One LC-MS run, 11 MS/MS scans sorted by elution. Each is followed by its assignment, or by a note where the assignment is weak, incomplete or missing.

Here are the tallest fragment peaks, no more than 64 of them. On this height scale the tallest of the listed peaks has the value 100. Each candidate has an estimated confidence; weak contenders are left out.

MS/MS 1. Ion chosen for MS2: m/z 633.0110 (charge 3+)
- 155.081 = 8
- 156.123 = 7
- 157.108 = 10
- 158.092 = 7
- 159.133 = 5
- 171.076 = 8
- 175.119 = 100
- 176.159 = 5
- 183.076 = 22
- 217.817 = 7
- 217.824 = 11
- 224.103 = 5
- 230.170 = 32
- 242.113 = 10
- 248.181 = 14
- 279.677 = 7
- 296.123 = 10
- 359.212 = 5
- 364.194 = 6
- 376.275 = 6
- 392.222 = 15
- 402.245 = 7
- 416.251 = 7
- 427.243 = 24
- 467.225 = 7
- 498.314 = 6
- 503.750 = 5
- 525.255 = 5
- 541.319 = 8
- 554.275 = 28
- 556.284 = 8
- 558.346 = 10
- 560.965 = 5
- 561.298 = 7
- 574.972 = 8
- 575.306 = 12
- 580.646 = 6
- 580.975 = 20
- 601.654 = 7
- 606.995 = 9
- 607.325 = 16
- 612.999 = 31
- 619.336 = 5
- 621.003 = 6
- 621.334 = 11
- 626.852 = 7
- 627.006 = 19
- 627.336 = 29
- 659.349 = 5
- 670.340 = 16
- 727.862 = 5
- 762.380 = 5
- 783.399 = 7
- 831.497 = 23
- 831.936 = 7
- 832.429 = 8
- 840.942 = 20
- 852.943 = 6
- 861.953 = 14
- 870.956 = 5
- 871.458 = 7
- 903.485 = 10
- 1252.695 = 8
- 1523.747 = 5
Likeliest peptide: [TMT6plex]-EK[TMT6plex]DEEIDNIRR with a sodium ion in place of a proton (+21.982 Da); the site is not settled
Match confidence: 0.90
Identified fragments: 175.119 is y1, 558.346 is y4, 279.677 is y4²⁺, 359.212 is b1, 831.497 is b3, 416.251 is b3²⁺, 556.284 is b5²⁺, 670.340 is b7²⁺, 861.953 is b10²⁺, 157.108 is y1-H2O, 158.092 is y1-NH3, 541.319 is y4-NH3, 525.255 is y8-NH3²⁺, 852.943 is b10-H2O²⁺, 627.006 is precursor-H2O³⁺, 627.336 is precursor-NH3³⁺, 230.170 is cleaved tag

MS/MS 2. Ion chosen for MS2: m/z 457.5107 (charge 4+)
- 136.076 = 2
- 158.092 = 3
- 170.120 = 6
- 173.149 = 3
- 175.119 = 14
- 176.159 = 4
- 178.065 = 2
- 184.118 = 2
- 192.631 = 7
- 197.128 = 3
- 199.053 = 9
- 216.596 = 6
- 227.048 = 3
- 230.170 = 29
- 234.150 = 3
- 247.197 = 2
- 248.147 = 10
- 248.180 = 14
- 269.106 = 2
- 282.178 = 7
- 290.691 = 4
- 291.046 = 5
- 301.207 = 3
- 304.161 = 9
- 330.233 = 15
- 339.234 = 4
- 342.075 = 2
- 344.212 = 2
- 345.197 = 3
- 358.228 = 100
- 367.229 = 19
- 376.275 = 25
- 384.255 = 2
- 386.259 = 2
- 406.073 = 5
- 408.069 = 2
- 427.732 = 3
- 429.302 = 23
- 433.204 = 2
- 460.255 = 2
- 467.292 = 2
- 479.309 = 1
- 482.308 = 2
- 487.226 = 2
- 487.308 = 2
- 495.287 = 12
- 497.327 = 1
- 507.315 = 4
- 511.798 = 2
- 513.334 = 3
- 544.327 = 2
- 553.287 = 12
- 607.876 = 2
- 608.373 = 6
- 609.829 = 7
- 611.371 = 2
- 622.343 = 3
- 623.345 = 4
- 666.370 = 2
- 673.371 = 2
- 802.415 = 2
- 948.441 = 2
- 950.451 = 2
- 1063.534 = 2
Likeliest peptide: [TMT6plex]-HQLLGEK[TMT6plex]EEER selected as M+1
Match confidence: 0.99
Calculated monoisotopic mass: 1825.0100 Da
Bond coverage: 8 of 10
Residues the ladder does not order: G5-E6, K7-E8
Identified fragments: 175.119 is y1, 304.161 is y2, 433.204 is y3, 460.255 is y5²⁺, 553.287 is y7²⁺, 609.829 is y8²⁺, 666.370 is y9²⁺, 367.229 is b1, 184.118 is b1²⁺, 495.287 is b2, 248.147 is b2²⁺, 608.373 is b3, 158.092 is y1-NH3, 339.234 is a1, 467.292 is a2, 544.327 is int. GEK[TMT6plex], 673.371 is int. GEK[TMT6plex]E, 230.170 is cleaved tag

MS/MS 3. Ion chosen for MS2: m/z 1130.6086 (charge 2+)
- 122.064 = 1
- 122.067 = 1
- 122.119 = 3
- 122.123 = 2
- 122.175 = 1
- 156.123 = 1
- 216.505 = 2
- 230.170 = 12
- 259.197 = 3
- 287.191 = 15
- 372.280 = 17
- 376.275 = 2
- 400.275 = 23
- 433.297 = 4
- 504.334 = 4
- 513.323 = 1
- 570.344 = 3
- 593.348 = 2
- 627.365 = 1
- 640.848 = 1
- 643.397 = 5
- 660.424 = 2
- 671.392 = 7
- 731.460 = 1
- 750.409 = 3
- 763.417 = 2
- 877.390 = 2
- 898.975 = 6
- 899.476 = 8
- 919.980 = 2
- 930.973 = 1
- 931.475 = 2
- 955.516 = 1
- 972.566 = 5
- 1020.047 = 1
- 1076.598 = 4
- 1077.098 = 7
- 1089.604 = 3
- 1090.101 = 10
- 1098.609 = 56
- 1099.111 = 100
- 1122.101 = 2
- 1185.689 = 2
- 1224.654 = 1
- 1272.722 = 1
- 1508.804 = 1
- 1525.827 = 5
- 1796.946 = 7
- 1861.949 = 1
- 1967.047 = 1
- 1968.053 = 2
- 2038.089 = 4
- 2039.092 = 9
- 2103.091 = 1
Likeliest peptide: [TMT6plex]-GLP[Oxidation]GTP[Oxidation]GM[Oxidation]SGRP[Oxidation]GAAGVAGK[TMT6plex]
Match confidence: 0.75
Identified fragments: 376.275 is y1, 433.297 is y2, 504.334 is y3, 660.424 is y5, 731.460 is y6, 972.566 is y9, 1185.689 is y11, 593.348 is y11²⁺, 1272.722 is y12, 930.973 is y18²⁺, 287.191 is b1, 400.275 is b2, 513.323 is b3, 570.344 is b4, 671.392 is b5, 643.397 is y5-NH3, 1525.827 is y15-CH4SO, 1796.946 is y18-CH4SO, 898.975 is y18-CH4SO²⁺, 1224.654 is b11-CH4SO, 259.197 is a1, 372.280 is a2, 1098.609 is precursor-CH4SO²⁺, 1122.101 is precursor-NH3²⁺, 230.170 is cleaved tag, 899.476 is y18-CH4SO²⁺+i, 931.475 is y18²⁺+i, 1099.111 is precursor-CH4SO²⁺+i

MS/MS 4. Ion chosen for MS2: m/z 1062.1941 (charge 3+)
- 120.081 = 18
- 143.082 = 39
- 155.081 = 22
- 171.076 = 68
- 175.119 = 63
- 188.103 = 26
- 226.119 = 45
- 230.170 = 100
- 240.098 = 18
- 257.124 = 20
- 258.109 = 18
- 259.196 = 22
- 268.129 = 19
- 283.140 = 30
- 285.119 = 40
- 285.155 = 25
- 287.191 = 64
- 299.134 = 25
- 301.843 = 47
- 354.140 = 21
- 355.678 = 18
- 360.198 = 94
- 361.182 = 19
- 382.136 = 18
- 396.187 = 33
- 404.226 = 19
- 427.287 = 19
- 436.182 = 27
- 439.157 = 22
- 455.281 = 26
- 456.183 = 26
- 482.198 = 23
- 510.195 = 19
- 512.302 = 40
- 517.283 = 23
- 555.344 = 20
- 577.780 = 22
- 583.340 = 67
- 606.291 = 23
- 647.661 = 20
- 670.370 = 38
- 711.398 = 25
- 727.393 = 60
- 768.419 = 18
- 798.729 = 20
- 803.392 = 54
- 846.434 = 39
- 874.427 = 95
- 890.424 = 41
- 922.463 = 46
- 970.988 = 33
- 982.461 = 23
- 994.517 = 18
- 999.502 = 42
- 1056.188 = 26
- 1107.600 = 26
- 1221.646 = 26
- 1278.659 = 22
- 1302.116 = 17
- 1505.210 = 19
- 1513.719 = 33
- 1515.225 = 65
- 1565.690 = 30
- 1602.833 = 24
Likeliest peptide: [TMT6plex]-GPAGASGPP[Oxidation]GLNGPVGAP[Oxidation]GNSGPP[Oxidation]GPSGERGER
Match confidence: 0.60
Identified fragments: 175.119 is y1, 361.182 is y3, 517.283 is y4, 577.780 is y11²⁺, 606.291 is y12²⁺, 982.461 is y21²⁺, 287.191 is b1, 455.281 is b3, 512.302 is b4, 583.340 is b5, 670.370 is b6, 727.393 is b7, 994.517 is b10, 1107.600 is b11, 1221.646 is b12, 1278.659 is b13, 1602.833 is b17, 1565.690 is y16-NH3, 259.196 is a1, 427.287 is a3, 555.344 is a5, 1056.188 is precursor-H2O³⁺, 226.119 is int. PAG, 268.129 is int. GPP[Oxidation], 285.119 is int. P[Oxidation]GN, 285.155 is int. GLN, 299.134 is int. GAP[Oxidation]G, 230.170 is cleaved tag

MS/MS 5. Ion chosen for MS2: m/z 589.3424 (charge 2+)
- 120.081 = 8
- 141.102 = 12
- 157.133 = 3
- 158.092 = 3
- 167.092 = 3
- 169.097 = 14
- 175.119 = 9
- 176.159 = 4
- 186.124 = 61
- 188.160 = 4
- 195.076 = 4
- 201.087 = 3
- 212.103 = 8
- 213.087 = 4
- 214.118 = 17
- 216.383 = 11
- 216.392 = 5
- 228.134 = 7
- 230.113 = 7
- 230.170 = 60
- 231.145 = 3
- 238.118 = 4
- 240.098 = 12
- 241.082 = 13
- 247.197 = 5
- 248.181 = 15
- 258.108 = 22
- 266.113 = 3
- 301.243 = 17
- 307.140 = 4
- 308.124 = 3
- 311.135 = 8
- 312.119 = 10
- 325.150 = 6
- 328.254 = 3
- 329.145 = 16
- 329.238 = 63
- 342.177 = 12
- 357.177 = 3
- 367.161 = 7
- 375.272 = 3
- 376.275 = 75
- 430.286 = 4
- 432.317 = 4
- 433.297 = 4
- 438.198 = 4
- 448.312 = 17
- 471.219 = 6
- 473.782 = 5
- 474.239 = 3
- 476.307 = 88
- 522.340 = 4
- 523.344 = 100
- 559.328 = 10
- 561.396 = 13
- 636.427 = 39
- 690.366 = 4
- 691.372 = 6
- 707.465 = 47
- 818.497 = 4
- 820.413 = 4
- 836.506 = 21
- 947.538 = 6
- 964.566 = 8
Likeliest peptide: NVQEALFK[TMT6plex]
Match confidence: 0.99
Calculated monoisotopic mass: 1176.6706 Da
Bond coverage: 6 of 7
Residues the ladder does not order: N1-V2
Identified fragments: 376.275 is y1, 523.344 is y2, 636.427 is y3, 707.465 is y4, 836.506 is y5, 964.566 is y6, 214.118 is b2, 342.177 is b3, 471.219 is b4, 818.497 is y5-H2O, 947.538 is y6-NH3, 473.782 is y6-H2O²⁺, 325.150 is b3-NH3, 186.124 is a2, 201.087 is int. EA, 228.134 is int. VQ, 230.113 is int. QE-CO, 240.098 is int. QE-H2O, 258.108 is int. QE, 311.135 is int. QEA-H2O, 329.145 is int. QEA, 357.177 is int. VQE, 120.081 is imm F, 230.170 is cleaved tag

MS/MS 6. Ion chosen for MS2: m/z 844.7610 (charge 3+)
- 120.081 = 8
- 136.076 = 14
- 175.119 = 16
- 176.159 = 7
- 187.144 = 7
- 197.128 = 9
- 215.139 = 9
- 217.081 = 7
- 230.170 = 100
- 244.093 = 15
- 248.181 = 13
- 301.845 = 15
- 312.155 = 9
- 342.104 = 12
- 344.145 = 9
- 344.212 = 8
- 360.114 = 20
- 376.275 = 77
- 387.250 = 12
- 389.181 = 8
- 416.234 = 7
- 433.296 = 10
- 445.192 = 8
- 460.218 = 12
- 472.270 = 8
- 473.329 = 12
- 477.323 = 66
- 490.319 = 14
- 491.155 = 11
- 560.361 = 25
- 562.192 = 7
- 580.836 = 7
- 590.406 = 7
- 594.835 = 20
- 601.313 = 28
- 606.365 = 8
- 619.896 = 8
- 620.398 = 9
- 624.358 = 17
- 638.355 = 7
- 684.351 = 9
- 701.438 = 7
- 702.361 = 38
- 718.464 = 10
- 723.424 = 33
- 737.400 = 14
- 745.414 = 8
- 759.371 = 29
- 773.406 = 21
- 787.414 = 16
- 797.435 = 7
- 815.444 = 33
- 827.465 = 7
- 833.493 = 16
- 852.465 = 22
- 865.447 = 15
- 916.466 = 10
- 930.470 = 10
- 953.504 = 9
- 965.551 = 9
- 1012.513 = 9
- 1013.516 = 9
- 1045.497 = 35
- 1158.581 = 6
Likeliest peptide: [TMT6plex]-NQETIN[Deamidated]DLTDQLEYM[Oxidation]TK[TMT6plex] selected as M+1
Match confidence: 0.90
Calculated monoisotopic mass: 2530.2514 Da
Bond coverage: 13 of 16
Residues the ladder does not order: T9-L12
Identified fragments: 376.275 is y1, 477.323 is y2, 624.358 is y3, 787.414 is y4, 916.466 is y5, 344.212 is b1, 472.270 is b2, 601.313 is b3, 702.361 is b4, 815.444 is b5, 930.470 is b6, 1045.497 is b7, 1158.581 is b8, 560.361 is y3-CH4SO, 723.424 is y4-CH4SO, 852.465 is y5-CH4SO, 965.551 is y6-CH4SO, 1012.513 is y6-NH3, 684.351 is b4-H2O, 797.435 is b5-H2O, 344.145 is int. IN[Deamidated]D, 445.192 is int. TIN[Deamidated]D, 136.076 is imm Y, 230.170 is cleaved tag, 1013.516 is y6-NH3+i

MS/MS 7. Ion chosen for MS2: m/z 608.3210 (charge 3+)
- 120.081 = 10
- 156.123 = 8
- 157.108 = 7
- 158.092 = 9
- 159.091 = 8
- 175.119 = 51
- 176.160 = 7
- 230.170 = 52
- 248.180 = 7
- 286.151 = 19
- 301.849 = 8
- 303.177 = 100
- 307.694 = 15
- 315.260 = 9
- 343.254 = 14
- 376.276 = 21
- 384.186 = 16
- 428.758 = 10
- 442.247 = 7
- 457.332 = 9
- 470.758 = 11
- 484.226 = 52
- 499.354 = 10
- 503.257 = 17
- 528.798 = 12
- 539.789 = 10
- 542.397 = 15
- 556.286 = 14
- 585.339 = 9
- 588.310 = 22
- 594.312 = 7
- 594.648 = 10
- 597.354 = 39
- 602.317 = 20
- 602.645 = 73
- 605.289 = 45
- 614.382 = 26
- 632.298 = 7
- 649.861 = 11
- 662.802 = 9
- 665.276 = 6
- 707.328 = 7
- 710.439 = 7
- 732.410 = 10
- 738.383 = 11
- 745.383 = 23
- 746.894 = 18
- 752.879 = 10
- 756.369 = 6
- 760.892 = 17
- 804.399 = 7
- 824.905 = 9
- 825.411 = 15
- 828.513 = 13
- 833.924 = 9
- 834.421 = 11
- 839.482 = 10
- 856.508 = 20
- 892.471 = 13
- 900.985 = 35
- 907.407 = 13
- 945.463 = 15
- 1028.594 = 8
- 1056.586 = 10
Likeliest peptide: [TMT6plex]-IRDLEAELEAEQR with a sodium ion in place of a proton (+21.982 Da); the site is not settled
Match confidence: 0.90
Identified fragments: 175.119 is y1, 303.177 is y2, 384.186 is y6²⁺, 484.226 is y8²⁺, 605.289 is y10²⁺, 662.802 is y11²⁺, 343.254 is b1, 499.354 is b2, 614.382 is b3, 307.694 is b3²⁺, 856.508 is b5, 428.758 is b5²⁺, 1056.586 is b7, 528.798 is b7²⁺, 585.339 is b8²⁺, 649.861 is b9²⁺, 760.892 is b11²⁺, 157.108 is y1-H2O, 158.092 is y1-NH3, 286.151 is y2-NH3, 597.354 is b3-NH3, 710.439 is b4-NH3, 839.482 is b5-NH3, 315.260 is a1, 828.513 is a5, 1028.594 is a7, 602.317 is precursor-H2O³⁺, 602.645 is precursor-NH3³⁺, 230.170 is cleaved tag

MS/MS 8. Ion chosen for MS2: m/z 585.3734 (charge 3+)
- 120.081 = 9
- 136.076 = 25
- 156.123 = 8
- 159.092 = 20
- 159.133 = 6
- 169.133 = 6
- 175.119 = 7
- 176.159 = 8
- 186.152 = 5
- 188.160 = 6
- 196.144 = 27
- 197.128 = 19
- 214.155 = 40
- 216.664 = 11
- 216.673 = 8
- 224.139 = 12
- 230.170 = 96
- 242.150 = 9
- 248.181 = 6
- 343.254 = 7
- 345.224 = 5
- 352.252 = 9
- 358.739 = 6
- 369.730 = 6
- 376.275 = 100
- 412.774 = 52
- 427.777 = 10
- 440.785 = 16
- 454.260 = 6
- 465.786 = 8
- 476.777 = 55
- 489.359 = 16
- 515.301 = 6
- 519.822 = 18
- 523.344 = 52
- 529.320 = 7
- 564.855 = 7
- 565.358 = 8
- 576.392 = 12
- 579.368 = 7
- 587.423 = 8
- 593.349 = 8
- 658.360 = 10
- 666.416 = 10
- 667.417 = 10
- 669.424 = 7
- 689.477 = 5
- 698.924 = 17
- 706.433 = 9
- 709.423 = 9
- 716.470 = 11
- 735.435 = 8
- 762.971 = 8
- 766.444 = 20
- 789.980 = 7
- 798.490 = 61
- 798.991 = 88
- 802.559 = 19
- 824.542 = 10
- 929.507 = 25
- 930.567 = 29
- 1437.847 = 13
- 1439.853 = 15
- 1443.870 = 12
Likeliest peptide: unidentified

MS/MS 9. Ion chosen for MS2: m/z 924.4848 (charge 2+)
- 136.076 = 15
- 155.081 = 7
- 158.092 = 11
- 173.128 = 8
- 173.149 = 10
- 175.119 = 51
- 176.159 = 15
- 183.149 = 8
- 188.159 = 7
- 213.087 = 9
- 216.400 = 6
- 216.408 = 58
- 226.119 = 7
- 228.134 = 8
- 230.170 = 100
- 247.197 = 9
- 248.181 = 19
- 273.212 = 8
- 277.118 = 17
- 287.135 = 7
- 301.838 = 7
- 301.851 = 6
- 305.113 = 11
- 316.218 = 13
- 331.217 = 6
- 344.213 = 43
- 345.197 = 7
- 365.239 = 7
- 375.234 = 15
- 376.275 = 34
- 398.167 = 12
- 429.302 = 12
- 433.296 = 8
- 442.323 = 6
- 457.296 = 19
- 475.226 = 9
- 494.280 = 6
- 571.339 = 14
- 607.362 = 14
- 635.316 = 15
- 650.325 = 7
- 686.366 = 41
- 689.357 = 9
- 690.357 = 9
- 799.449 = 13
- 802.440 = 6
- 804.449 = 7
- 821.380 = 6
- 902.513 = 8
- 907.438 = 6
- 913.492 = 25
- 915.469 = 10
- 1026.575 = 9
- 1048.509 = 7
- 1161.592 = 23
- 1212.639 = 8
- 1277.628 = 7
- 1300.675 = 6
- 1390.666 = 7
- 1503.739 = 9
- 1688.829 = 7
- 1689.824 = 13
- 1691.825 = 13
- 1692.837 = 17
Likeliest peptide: [TMT6plex]-NLNDLNLGEMESLR selected as M+1
Match confidence: 0.99
Calculated monoisotopic mass: 1845.9458 Da
Bond coverage: 10 of 13
Residues the ladder does not order: G8-E9, M10-E11, S12-L13
Identified fragments: 175.119 is y1, 375.234 is y3, 635.316 is y5, 821.380 is y7, 1048.509 is y9, 1161.592 is y10, 1390.666 is y12, 1503.739 is y13, 344.213 is b1, 457.296 is b2, 571.339 is b3, 686.366 is b4, 799.449 is b5, 913.492 is b6, 1026.575 is b7, 1212.639 is b9, 158.092 is y1-NH3, 316.218 is a1, 429.302 is a2, 915.469 is precursor-NH3²⁺, 230.170 is cleaved tag

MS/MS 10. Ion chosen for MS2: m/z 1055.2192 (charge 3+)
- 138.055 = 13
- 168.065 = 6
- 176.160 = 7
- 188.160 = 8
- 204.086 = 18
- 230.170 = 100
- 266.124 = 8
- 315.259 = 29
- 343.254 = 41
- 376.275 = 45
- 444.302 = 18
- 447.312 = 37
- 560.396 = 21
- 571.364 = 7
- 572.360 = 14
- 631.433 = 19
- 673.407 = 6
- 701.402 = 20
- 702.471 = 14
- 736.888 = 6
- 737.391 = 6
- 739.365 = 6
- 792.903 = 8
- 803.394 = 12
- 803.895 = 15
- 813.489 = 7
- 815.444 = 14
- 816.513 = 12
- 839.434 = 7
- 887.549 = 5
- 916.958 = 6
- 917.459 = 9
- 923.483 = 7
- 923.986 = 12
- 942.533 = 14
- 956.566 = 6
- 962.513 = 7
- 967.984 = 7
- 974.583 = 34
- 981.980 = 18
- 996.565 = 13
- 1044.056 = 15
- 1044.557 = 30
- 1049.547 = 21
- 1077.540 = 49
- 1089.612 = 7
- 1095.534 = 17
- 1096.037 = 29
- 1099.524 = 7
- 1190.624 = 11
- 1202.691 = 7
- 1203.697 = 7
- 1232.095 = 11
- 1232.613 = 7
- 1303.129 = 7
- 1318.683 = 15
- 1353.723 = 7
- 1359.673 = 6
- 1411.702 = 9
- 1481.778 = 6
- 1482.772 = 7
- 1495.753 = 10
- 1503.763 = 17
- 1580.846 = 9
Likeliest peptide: [TMT6plex]-LTQENFDLQHQVQELDSANAALAK[TMT6plex] + a sodium ion in place of a proton (+21.982 Da) (site open)
Match confidence: 0.90
Identified fragments: 376.275 is y1, 447.312 is y2, 560.396 is y3, 631.433 is y4, 702.471 is y5, 816.513 is y6, 887.549 is y7, 974.583 is y8, 1089.612 is y9, 1202.691 is y10, 1353.723 is y11, 1481.778 is y12, 1580.846 is y13, 923.483 is y15²⁺, 1044.056 is y17²⁺, 343.254 is b1, 444.302 is b2, 572.360 is b3, 701.402 is b4, 815.444 is b5, 962.513 is b6, 1077.540 is b7, 1190.624 is b8, 1318.683 is b9, 1095.534 is b16²⁺, 956.566 is y8-H2O, 315.259 is a1, 673.407 is a4, 1049.547 is precursor-NH3³⁺, 266.124 is int. QH, 230.170 is cleaved tag, 923.986 is y15²⁺+i, 1044.557 is y17²⁺+i, 1096.037 is b16²⁺+i, 1203.697 is y10+i, 1482.772 is y12+i

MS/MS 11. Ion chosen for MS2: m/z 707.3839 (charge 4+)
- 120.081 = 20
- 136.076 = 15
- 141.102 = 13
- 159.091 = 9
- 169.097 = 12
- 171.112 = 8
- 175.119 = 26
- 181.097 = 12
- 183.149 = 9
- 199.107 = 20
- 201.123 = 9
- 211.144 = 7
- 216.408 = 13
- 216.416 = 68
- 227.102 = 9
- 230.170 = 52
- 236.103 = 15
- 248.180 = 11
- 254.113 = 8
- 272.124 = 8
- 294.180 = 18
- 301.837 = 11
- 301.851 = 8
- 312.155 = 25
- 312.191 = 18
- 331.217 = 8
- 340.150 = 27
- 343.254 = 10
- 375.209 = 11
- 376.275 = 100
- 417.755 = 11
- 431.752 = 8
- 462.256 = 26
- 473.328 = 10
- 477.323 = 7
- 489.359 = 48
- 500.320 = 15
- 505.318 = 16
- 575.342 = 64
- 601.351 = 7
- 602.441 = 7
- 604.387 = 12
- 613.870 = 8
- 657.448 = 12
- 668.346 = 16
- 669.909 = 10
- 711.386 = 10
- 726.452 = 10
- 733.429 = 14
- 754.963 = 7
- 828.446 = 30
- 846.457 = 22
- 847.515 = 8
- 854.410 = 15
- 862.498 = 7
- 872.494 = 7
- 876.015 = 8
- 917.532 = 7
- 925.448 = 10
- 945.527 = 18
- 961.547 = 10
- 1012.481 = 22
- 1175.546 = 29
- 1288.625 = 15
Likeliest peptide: [TMT6plex]-TMIPSSVIPAPTIIYSAGEGHALDR selected as M+1
Match confidence: 0.99
Calculated monoisotopic mass: 2824.4996 Da
Bond coverage: 12 of 24
Residues the ladder does not order: P4-S6, I8-I13, G18-E19, G20-D24
Identified fragments: 175.119 is y1, 668.346 is y6, 854.410 is y8, 925.448 is y9, 1012.481 is y10, 1175.546 is y11, 1288.625 is y12, 331.217 is b1, 462.256 is b2, 575.342 is b3, 846.457 is b6, 945.527 is b7, 828.446 is b6-H2O, 917.532 is a7, 254.113 is int. PSS-H2O, 272.124 is int. PSS, 294.180 is int. PTI-H2O, 312.191 is int. PTI, 136.076 is imm Y, 230.170 is cleaved tag

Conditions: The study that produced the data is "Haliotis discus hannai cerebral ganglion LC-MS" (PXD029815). Source species: Haliotis discus hannai. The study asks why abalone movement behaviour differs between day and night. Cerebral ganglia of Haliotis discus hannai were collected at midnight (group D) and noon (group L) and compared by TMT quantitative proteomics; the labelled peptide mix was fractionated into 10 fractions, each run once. The proteins were cleaved with trypsin. These are HCD spectra acquired on LTQ FT.